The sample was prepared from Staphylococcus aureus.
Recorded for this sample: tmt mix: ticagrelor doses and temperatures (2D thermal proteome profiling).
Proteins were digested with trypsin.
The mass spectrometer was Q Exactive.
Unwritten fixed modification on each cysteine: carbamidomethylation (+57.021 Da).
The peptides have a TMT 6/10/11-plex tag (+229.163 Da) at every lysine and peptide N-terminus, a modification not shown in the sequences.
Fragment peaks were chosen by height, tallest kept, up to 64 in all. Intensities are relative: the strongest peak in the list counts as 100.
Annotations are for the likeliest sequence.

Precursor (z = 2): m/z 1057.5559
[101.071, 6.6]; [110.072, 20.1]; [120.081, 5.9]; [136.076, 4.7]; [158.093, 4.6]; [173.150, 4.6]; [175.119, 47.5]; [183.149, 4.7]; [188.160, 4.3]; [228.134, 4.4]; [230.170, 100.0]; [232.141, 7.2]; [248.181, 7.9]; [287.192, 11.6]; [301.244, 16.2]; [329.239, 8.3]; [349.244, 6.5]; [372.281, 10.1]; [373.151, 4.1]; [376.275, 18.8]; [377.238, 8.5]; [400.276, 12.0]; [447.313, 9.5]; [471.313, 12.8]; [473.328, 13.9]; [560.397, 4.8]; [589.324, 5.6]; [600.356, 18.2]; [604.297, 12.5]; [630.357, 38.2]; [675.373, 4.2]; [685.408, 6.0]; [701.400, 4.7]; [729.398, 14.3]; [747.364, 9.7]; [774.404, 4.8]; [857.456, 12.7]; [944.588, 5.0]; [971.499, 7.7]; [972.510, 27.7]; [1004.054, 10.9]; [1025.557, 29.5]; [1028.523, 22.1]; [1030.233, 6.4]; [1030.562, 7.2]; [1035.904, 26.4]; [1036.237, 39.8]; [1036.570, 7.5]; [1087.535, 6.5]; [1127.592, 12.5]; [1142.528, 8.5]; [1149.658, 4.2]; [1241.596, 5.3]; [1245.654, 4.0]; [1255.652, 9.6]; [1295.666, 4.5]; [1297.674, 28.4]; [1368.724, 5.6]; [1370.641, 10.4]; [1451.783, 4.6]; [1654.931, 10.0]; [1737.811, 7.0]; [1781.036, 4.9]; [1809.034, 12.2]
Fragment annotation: y1 +K at 376.275 | y2 +A at 447.313 | y3 +I at 560.397 | b1 +V at 329.239 | b3 +CD at 604.297 | b5 +VA at 774.404 | a1 at 301.244 | prec-CH4SO^2 at 1025.557 | F immonium at 120.081 | tag ion at 230.170
Peptide call: VCDVATM[Oxidation]AFENAIAK
How sure: 90%
Alternative assignments: none found
Mods: oxidation on M7
Elemental formula: C86[13C]8H154N20[15N]2O28S2
Calculated mass: 2113.0953 Da
Precursor error: +0.9 ppm
Matched intensity: 26%
Cleavages seen: 6 of 14
Observed mass: 2113.097 Da
Residues the ladder does not order: C2-D3, V4-A5, T6-A12